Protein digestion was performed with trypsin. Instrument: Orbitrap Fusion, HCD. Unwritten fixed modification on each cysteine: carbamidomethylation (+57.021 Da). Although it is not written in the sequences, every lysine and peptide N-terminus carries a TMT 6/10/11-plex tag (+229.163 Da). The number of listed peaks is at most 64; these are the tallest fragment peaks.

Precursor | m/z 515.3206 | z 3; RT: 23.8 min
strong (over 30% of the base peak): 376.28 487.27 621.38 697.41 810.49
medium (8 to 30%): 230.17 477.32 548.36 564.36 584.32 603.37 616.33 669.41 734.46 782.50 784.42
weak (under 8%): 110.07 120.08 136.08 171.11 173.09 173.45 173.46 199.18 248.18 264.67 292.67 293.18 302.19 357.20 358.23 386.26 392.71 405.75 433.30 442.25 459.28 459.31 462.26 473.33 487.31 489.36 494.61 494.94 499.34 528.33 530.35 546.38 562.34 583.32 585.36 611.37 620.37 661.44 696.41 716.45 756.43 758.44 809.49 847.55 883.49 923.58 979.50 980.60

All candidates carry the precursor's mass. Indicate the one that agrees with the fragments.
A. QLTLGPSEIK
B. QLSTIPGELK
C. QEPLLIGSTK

The answer is C.

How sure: 99%
Annotated peaks: 376.28 [y1+], 477.32 [y2+], 564.36 [y3+], 621.38 [y4+], 734.46 [y5+], 847.55 [y6+], 358.23 [b1+], 487.27 [b2+], 584.32 [b3+], 697.41 [b4+], 810.49 [b5+], 923.58 [b6+], 980.60 [b7+], 459.31 [y2-H2O+], 603.37 [y4-H2O+], 302.19 [y4-H2O++], 716.45 [y5-H2O+], 459.28 [a2+], 669.41 [a4+], 782.50 [a5+], 171.11 [int. IG], 230.17 [whole tag]